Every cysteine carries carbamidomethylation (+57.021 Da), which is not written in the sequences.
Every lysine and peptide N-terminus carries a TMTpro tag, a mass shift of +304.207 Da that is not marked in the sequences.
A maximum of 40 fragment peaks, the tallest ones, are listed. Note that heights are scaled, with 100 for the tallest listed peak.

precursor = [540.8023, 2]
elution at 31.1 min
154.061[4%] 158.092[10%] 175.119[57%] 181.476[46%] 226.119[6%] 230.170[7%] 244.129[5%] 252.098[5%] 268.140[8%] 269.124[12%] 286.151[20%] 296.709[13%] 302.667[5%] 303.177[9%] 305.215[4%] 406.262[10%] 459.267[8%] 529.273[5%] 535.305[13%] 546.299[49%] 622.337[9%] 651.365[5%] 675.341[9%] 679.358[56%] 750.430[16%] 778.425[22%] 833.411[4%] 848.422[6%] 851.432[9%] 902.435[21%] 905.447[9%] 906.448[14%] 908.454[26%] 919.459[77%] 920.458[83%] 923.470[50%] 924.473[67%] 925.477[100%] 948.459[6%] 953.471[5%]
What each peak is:
175.119: y1 +R
303.177: y2 +Q
459.267: y4 +GV
546.299: y5 +S
675.341: y6 +E
406.262: b1 +T
535.305: b2 +E
622.337: b3 +S
679.358: b4 +G
778.425: b5 +V
158.092: y1-NH3
286.151: y2-NH3
529.273: y5-NH3
651.365: a4
750.430: a5
226.119: internal SGV-H2O
244.129: internal SGV
305.215: tag ion
Sequence: TESGVQR
How sure: 99%
Modifications: only the fixed ones
Molecular formula: C38[13C]7H78N12[15N]2O16
Precursor error: +0.4 ppm
Share of listed intensity explained: 35%
Bonds covered: 6 of 6
Neutral mass: 1079.590 Da
Order not fixed by the main ion series: none

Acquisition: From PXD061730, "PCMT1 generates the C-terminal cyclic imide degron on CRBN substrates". Species in the dataset: Homo sapiens and Mus musculus. The sample: run type: fraction series; material: hippocampus; tmt channels: wild type and Crbn knockout mice (4 each); fraction: 7. The protease here was trypsin. The measurements used Orbitrap Eclipse as the mass spectrometer and HCD for fragmentation.